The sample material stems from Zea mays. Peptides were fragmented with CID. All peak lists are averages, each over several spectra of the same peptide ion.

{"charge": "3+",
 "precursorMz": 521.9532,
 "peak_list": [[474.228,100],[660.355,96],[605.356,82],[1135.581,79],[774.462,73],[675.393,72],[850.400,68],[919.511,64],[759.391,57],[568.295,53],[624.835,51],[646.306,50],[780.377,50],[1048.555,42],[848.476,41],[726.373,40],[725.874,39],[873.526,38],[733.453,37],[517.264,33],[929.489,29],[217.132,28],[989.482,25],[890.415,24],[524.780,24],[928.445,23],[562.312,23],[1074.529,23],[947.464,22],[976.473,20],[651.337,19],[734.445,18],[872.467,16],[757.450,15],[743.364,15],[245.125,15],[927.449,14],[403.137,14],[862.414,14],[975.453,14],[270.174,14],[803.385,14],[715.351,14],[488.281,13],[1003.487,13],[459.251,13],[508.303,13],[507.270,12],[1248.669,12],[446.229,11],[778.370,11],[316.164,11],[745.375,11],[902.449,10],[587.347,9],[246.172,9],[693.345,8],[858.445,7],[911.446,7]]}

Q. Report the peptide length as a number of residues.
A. 14 residues in total.

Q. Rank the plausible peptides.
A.
* LMALSEADKPYVVK, probability 0.99

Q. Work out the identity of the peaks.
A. 217.13 (a2) | 245.13 (b2) | 316.16 (b3) | 403.14 (int. SEAD) | 459.25 (int. PYVV) | 488.28 (int. KPYV) | 508.30 (y4) | 524.78 (y9^2+) | 568.30 (y10^2+) | 605.36 (y5) | 624.84 (y11^2+) | 660.36 (y12^2+) | 725.87 (y13^2+) | 726.37 (y13^2+ 13C) | 733.45 (y6) | 734.45 (y6 13C) | 848.48 (y7) | 919.51 (y8) | 1048.56 (y9) | 1135.58 (y10) | 1248.67 (y11)

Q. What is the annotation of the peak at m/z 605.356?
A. m/z 605.356 = y5; the last 5 residues (PYVVK), charge 1+.

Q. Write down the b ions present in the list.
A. b2 and b3.

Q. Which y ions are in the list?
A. y4, y5, y6, y7, y8, y9, y10, y11, y12 and y13.